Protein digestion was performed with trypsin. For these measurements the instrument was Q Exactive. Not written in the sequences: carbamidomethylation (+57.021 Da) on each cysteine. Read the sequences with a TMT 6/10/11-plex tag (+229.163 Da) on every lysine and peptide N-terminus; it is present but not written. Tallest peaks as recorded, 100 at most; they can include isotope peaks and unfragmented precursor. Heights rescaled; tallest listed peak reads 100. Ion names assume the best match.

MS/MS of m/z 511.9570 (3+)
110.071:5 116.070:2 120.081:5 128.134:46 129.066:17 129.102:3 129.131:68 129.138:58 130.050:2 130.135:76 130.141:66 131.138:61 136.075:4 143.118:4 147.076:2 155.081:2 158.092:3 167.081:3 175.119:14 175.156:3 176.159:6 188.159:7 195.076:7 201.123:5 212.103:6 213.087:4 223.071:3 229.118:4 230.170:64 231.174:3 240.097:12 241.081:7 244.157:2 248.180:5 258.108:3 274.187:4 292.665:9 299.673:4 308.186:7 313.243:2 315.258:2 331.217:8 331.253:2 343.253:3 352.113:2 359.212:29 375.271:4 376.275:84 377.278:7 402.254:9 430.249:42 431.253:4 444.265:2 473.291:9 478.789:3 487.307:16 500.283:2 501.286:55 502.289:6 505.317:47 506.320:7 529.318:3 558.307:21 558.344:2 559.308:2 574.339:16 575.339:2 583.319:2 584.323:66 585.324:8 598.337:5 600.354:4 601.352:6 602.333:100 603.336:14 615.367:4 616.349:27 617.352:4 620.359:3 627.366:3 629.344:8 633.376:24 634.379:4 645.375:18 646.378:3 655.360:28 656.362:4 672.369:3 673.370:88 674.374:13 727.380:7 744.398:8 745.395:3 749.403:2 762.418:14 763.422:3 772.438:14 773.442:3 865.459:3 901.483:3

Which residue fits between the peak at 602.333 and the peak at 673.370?
Here the gap is 71.037, a match for alanine (A) with its residue mass of 71.037.

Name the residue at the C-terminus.
K, that is, lysine.

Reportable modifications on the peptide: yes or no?
The answer is no.

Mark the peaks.
reporter = 128.13, reporter = 129.13, reporter = 129.14, reporter = 130.14, reporter = 130.14, reporter = 131.14, int. VE-CO = 201.12, int. VE = 229.12, intact tag = 230.17, intact tag 13C = 231.17, int. EQ-H2O = 240.10, y2-H2O²⁺ = 244.16, int. EQ = 258.11, y3-H2O²⁺ = 308.19, a1 = 331.22, b1 = 359.21, y1 = 376.28, y1 13C = 377.28, a2 = 402.25, b2 = 430.25, b2 13C = 431.25, a3 = 473.29, y2-H2O = 487.31, b3 = 501.29, b3 13C = 502.29, y2 = 505.32, y2 13C = 506.32, a4 = 574.34, a4 13C = 575.34, b4-H2O = 584.32, b4-H2O 13C = 585.32, b4 = 602.33, b4 13C = 603.34, y3-H2O = 615.37, y3-NH3 = 616.35, y3-NH3 13C = 617.35, y3 = 633.38, y3 13C = 634.38, a5 = 645.38, a5 13C = 646.38, b5-H2O = 655.36, b5-H2O 13C = 656.36, b5 = 673.37, b5 13C = 674.37, y4 = 762.42, y4 13C = 763.42, b6 = 772.44, b6 13C = 773.44, b7 = 901.48

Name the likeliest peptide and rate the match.
EAATAVEQEK, secure

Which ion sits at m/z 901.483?
The ion observed at m/z 901.483 is b7. It represents the first 7 residues (EAATAVE), charge 1+.

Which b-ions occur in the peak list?
b1, b2, b3, b4, b5, b6 and b7.